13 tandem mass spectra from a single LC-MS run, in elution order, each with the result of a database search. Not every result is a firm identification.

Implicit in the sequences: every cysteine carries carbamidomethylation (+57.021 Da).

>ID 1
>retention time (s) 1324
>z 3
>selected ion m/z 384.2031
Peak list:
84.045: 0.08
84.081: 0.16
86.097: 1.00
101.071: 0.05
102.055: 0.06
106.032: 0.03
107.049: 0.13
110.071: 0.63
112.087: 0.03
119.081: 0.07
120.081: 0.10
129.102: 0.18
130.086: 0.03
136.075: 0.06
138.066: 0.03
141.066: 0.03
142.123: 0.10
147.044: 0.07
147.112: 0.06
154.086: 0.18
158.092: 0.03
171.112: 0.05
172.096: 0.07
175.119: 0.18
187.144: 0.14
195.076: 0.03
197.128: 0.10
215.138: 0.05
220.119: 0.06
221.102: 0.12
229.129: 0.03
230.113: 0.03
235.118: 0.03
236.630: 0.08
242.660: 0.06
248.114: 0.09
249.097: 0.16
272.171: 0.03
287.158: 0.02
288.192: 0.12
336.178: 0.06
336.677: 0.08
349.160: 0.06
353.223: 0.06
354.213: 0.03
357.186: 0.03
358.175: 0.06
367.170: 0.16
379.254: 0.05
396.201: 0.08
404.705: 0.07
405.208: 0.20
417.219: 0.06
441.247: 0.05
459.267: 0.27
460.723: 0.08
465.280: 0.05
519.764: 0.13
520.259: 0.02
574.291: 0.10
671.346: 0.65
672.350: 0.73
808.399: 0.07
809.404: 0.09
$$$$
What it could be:
- LTQHPDGGVAR (prob. 0.99)
Share of listed intensity explained: 50%
Protein match: Probable allantoicase (alc, A0A9R0U794)
Residues: 152-162
Taxon: Amycolatopsis mediterranei
Ions assigned: 84.05 -> immonium Q-17, 86.10 -> immonium L/I, 101.07 -> immonium Q, 110.07 -> immonium H, 112.09 -> immonium R-17, 158.09 -> y1-17, 171.11 -> int(VA), 175.12 -> y1, 187.14 -> a2, 197.13 -> b2-18, 215.14 -> b2, 229.13 -> y2-17, 230.11 -> int(TQ), 235.12 -> int(HP), 336.18 -> y7(2+), 349.16 -> int(TQH-18), 367.17 -> int(TQH), 404.71 -> y8(2+), 459.27 -> y5, 574.29 -> y6, 671.35 -> y7, 808.40 -> y8

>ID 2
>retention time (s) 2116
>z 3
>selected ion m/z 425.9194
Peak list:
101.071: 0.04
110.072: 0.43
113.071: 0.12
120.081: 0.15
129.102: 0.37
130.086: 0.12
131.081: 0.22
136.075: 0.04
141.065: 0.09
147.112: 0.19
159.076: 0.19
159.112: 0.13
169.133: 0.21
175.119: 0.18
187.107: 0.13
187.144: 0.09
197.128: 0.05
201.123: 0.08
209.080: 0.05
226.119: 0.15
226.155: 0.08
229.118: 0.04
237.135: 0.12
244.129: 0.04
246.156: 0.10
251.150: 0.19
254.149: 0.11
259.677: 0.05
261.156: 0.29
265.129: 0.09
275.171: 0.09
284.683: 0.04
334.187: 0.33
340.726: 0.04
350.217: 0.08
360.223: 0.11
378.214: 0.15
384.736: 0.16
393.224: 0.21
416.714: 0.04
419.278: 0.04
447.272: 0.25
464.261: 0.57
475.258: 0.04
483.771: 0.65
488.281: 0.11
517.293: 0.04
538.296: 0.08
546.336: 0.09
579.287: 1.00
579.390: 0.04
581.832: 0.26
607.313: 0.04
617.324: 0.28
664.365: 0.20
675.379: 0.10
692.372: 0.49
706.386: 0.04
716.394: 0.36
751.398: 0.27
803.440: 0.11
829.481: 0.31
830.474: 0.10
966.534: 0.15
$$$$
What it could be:
- LPVHLVEQVNK (prob. 0.99)
Share of listed intensity explained: 44%
Protein match: RNA polymerase sigma factor (RAM_13050, A0A9R0U819)
Residues: 157-167
Taxon: Amycolatopsis mediterranei
Ions assigned: 101.07 -> immonium Q, 110.07 -> immonium H, 129.10 -> y1-18, 130.09 -> y1-17, 131.08 -> y2(2+), 147.11 -> y1, 244.13 -> y2-17, 261.16 -> y2, 334.19 -> int(PVH), 350.22 -> int(VHL), 360.22 -> y3, 419.28 -> a4, 447.27 -> b4, 475.26 -> y8-17(2+), 483.77 -> y8(2+), 488.28 -> y4, 546.34 -> int(PVHLV), 581.83 -> y10(2+), 617.32 -> y5, 675.38 -> int(PVHLVE), 716.39 -> y6, 829.48 -> y7, 966.53 -> y8
Probably co-isolated: GTLDAFAR, charge 2, m/z 425.72; its peaks: 159.08 -> b2, 175.12 -> y1, 246.16 -> y2, 393.22 -> y3, 464.26 -> y4, 579.29 -> y5, 692.37 -> y6

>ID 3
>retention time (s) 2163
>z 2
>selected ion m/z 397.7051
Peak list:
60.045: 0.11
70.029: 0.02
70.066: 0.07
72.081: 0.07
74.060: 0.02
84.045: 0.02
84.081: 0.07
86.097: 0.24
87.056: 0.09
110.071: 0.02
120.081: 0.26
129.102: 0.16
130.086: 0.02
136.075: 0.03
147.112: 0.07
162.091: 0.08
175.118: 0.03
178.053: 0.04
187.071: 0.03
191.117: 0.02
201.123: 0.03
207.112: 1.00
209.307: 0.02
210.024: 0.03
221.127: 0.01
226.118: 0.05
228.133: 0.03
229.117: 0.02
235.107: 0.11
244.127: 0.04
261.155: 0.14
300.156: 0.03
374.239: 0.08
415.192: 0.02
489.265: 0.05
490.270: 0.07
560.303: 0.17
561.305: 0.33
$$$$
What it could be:
- SFADLNK (prob. 0.99)
Share of listed intensity explained: 75%
Protein match: Molybdate ABC transporter periplasmic protein (RAM_43695, A0A9R0P6G8)
Residues: 142-148
Taxon: Amycolatopsis mediterranei
Ions assigned: 60.05 -> a1, 84.08 -> immonium K-17, 86.10 -> immonium L/I, 87.06 -> immonium N, 120.08 -> immonium F, 129.10 -> y1-18, 130.09 -> y1-17, 147.11 -> y1, 187.07 -> int(AD), 201.12 -> int(DL-28), 207.11 -> a2, 228.13 -> int(LN), 229.12 -> int(DL), 235.11 -> b2, 244.13 -> y2-17, 261.16 -> y2, 300.16 -> int(ADL), 374.24 -> y3, 489.27 -> y4, 560.30 -> y5

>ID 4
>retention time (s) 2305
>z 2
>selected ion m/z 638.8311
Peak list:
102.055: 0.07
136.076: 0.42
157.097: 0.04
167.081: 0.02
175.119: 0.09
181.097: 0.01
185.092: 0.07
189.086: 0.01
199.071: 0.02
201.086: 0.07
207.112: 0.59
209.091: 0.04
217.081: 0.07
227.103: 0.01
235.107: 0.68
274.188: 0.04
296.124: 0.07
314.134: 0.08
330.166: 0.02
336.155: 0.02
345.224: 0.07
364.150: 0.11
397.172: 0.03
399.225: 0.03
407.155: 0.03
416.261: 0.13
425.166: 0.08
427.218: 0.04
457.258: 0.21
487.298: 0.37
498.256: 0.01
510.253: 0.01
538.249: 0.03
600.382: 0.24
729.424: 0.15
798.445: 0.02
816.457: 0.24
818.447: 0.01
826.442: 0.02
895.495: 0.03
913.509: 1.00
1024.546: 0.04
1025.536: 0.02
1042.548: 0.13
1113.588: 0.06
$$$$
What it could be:
- YAEPSEIAAAVR (prob. 0.99)
Share of listed intensity explained: 95%
Protein match: 3-oxoacyl-[acyl-carrier-protein] reductase (RAM_25155, A0A9R0UA44)
Residues: 198-209
Taxon: Amycolatopsis mediterranei
Ions assigned: 102.06 -> immonium E, 136.08 -> immonium Y, 157.10 -> int(PS-28), 167.08 -> int(PS-18), 175.12 -> y1, 185.09 -> int(PS), 189.09 -> int(SE-28), 199.07 -> int(SE-18), 201.09 -> int(AE), 207.11 -> a2, 209.09 -> int(EP-18), 217.08 -> int(SE), 227.10 -> int(EP), 235.11 -> b2, 274.19 -> y2, 296.12 -> int(EPS-18), 314.13 -> int(EPS), 330.17 -> int(SEI), 336.16 -> a3, 345.22 -> y3, 364.15 -> b3, 416.26 -> y4, 427.22 -> int(PSEI), 457.26 -> y9(2+), 487.30 -> y5, 498.26 -> int(PSEIA), 600.38 -> y6, 729.42 -> y7, 798.45 -> y8-18, 816.46 -> y8, 895.50 -> y9-18, 913.51 -> y9, 1024.55 -> y10-18, 1042.55 -> y10, 1113.59 -> y11

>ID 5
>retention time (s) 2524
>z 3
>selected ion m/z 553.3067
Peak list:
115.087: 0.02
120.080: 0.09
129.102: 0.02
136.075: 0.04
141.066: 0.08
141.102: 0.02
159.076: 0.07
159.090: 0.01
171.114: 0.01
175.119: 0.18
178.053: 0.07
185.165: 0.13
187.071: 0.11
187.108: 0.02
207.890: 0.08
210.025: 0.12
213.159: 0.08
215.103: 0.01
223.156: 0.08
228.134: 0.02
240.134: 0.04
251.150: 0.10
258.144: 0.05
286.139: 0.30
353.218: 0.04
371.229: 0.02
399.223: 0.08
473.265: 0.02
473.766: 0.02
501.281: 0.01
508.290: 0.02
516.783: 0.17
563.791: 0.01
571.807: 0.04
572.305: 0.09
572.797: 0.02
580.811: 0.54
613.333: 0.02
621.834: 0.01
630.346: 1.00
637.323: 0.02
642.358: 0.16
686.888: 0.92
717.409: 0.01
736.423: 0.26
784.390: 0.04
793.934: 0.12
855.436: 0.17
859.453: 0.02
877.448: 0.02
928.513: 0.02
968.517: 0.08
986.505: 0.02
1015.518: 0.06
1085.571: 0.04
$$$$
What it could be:
- ADVLVQSFRPGALER (prob. 0.99)
Share of listed intensity explained: 76%
Protein match: L-carnitine dehydratase/bile acid-inducible protein F (RAM_13450, A0A9R0NV29)
Residues: 272-286
Taxon: Amycolatopsis mediterranei
Ions assigned: 120.08 -> immonium F, 159.08 -> a2, 175.12 -> y1, 185.17 -> int(VL-28), 187.07 -> b2, 187.11 -> int(DV-28), 213.16 -> int(VL), 215.10 -> int(DV), 228.13 -> int(VQ), 258.14 -> a3, 286.14 -> b3, 371.23 -> a4, 399.22 -> b4, 473.27 -> y8(2+), 473.77 -> y8(2+) isotope, 516.78 -> y9(2+), 571.81 -> y10-18(2+), 580.81 -> y10(2+), 621.83 -> y11-17(2+), 630.35 -> y11(2+), 642.36 -> y6, 686.89 -> y12(2+), 736.42 -> y13(2+), 793.93 -> y14(2+)

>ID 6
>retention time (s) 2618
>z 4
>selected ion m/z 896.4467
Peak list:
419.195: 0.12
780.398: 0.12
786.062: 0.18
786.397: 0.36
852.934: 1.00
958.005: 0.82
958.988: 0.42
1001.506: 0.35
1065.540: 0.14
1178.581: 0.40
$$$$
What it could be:
- LVFSSTAATYGEPEQSPIPETAPTRPTNTYGATK (prob. 0.60)
Ions assigned: 786.06 -> y22(3+), 786.40 -> y22(3+) isotope, 852.93 -> y16(2+), 958.01 -> y18(2+), 1001.51 -> y19(2+), 1065.54 -> y20(2+), 1178.58 -> y22(2+)

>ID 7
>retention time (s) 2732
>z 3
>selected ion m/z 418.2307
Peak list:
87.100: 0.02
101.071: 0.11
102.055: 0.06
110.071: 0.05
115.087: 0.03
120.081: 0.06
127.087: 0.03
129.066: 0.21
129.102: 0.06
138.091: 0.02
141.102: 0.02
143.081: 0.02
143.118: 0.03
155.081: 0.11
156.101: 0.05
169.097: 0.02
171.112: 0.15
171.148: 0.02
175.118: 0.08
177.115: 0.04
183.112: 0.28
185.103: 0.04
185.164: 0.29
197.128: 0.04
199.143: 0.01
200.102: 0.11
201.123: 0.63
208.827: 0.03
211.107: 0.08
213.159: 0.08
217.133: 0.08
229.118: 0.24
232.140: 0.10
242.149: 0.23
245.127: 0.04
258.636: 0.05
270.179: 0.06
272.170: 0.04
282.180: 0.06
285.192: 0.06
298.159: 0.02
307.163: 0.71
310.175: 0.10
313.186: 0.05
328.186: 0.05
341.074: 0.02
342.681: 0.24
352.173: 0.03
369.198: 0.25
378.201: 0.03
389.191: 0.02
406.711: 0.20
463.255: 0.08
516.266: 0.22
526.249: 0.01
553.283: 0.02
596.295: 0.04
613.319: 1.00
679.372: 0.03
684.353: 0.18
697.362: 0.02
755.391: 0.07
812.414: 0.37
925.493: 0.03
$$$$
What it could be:
- EVVLGAAPFHGR (prob. 0.99)
Share of listed intensity explained: 87%
Protein match: Bifunctional aldehyde dehydrogenase/enoyl-CoA hydratase (RAM_07940, A0A9R0U6Z7)
Residues: 440-451
Taxon: Amycolatopsis mediterranei
Ions assigned: 101.07 -> int(GA-28), 102.06 -> a1, 110.07 -> immonium H, 115.09 -> int(AA-28), 120.08 -> immonium F, 129.07 -> int(GA), 141.10 -> int(AP-28), 143.08 -> int(AA), 143.12 -> int(LG-28), 169.10 -> int(AP), 171.11 -> int(LG), 171.15 -> int(VV-28), 175.12 -> y1, 185.10 -> y3(2+), 185.16 -> int(VL-28), 199.14 -> int(VV), 200.10 -> int(GAA), 201.12 -> a2, 211.11 -> b2-18, 213.16 -> int(VL), 217.13 -> int(PF-28), 229.12 -> b2, 232.14 -> y2, 242.15 -> int(LGA), 245.13 -> int(PF), 258.64 -> y4(2+), 270.18 -> int(VLG), 307.16 -> y5(2+), 310.18 -> b3-18, 313.19 -> int(LGAA), 328.19 -> b3, 342.68 -> y6(2+), 352.17 -> y3-17, 369.20 -> y3, 378.20 -> y7(2+), 406.71 -> y8(2+), 463.26 -> y9(2+), 516.27 -> y4, 596.30 -> y5-17, 613.32 -> y5, 684.35 -> y6, 755.39 -> y7, 812.41 -> y8, 925.49 -> y9

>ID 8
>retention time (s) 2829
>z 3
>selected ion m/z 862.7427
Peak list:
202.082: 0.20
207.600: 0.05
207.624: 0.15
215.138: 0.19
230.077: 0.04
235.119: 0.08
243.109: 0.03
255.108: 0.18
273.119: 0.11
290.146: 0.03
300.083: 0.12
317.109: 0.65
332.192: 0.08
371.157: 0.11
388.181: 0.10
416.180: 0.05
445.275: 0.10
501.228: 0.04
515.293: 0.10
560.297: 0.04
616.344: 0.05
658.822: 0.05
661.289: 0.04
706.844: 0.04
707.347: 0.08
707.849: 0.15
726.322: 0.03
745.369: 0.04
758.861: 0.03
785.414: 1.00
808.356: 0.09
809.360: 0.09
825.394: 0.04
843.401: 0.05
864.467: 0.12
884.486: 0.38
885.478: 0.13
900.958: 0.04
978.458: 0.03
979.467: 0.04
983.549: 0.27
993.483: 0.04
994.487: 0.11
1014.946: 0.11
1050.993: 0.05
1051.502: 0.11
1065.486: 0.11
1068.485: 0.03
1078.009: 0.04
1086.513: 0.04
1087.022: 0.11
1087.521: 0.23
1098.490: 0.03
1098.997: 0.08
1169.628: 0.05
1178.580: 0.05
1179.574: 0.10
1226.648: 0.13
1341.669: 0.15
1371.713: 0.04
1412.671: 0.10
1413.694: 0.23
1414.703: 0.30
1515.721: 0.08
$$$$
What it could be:
- SNDVADGETLATPHLSGIFGAGGEDR (prob. 0.90)
Share of listed intensity explained: 24%
Protein match: Phosphatidylethanolamine-binding protein (RAM_47020, A0A9R0P7W6)
Residues: 21-46
Taxon: Amycolatopsis mediterranei
Ions assigned: 202.08 -> b2, 243.11 -> int(GAGG), 273.12 -> y2-17, 290.15 -> y2, 300.08 -> b3-17, 317.11 -> b3, 388.18 -> a4, 416.18 -> b4, 661.29 -> y7, 706.84 -> y14(2+), 808.36 -> y8, 809.36 -> y8 isotope, 978.46 -> y10, 1065.49 -> y11, 1178.58 -> y12, 1412.67 -> y14

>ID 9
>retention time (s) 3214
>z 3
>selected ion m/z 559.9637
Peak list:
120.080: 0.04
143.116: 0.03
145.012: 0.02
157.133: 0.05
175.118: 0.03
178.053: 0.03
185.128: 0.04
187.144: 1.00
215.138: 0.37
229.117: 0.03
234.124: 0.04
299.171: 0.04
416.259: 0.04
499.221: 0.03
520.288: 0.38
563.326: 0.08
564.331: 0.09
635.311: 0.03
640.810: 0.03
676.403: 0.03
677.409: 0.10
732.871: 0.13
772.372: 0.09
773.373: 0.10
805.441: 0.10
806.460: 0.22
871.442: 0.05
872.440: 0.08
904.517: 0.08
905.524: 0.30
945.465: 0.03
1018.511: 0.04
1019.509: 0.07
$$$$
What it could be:
- TLALNFFVHDPFTR (prob. 0.99)
Share of listed intensity explained: 57%
Protein match: Glutamine synthetase (RAM_06235, A0A9R0NSC7)
Residues: 87-100
Taxon: Amycolatopsis mediterranei
Ions assigned: 120.08 -> immonium F, 157.13 -> int(LA-28), 175.12 -> y1, 185.13 -> int(LA), 187.14 -> a2, 215.14 -> b2, 299.17 -> int(ALN), 520.29 -> y4, 635.31 -> y5, 772.37 -> y6, 871.44 -> y7, 1018.51 -> y8

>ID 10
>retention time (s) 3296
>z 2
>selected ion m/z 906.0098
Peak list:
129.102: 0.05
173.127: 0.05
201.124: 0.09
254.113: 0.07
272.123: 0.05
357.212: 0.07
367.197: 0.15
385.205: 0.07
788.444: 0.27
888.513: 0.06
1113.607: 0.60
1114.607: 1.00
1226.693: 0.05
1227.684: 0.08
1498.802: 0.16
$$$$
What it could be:
- SLLPSSLPEVPGLAFGAR (prob. 0.60)
Ions assigned: 173.13 -> a2, 201.12 -> b2, 254.11 -> int(PSS-18), 272.12 -> int(PSS), 385.21 -> int(LPSS), 788.44 -> y8, 1113.61 -> y11, 1226.69 -> y12

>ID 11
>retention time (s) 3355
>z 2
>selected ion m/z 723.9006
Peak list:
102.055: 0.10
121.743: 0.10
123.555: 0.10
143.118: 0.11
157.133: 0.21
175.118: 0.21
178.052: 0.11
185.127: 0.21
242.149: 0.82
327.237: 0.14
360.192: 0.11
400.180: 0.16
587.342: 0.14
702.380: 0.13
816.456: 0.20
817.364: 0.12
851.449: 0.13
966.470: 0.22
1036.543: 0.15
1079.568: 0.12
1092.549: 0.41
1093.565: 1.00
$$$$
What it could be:
- LAGLGGYLDALIDR (prob. 0.90)
Share of listed intensity explained: 43%
Protein match: DUF885 domain-containing protein (RAM_15115, A0A9R0NVR3)
Residues: 1232-1245
Taxon: Amycolatopsis mediterranei
Ions assigned: 157.13 -> a2, 175.12 -> y1, 185.13 -> b2, 242.15 -> b3, 587.34 -> y5, 702.38 -> y6, 1092.55 -> y10

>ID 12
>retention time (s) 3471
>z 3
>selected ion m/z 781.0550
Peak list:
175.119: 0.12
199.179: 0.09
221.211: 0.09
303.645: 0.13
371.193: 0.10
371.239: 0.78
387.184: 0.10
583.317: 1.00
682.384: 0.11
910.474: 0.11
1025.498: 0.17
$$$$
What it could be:
- WSEAVLELMSAVDNNVPDPVR (prob. 0.90)
Share of listed intensity explained: 85%
Protein match: Elongation factor Tu (tuf, A0A9R0NR97)
Residues: 187-207
Taxon: Amycolatopsis mediterranei
Ions assigned: 175.12 -> y1, 371.24 -> y3, 387.18 -> int(SEAV), 583.32 -> y5, 682.38 -> y6, 910.47 -> y8, 1025.50 -> y9

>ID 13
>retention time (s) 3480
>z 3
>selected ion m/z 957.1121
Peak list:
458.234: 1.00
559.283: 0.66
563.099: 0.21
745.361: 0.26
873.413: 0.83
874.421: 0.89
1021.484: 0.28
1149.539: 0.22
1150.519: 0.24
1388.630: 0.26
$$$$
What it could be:
- EQPESLDWFYVSPAAEFGAWTPGER (prob. 0.60)
Ions assigned: 458.23 -> y4, 559.28 -> y5, 745.36 -> y6, 873.41 -> y8, 874.42 -> y8 isotope, 1149.54 -> y10

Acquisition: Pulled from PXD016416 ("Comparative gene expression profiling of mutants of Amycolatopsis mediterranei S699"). The origin of the sample is Amycolatopsis mediterranei S699. Conditions of this sample: material: cells. Digestion was done with trypsin. MS used: Q Exactive.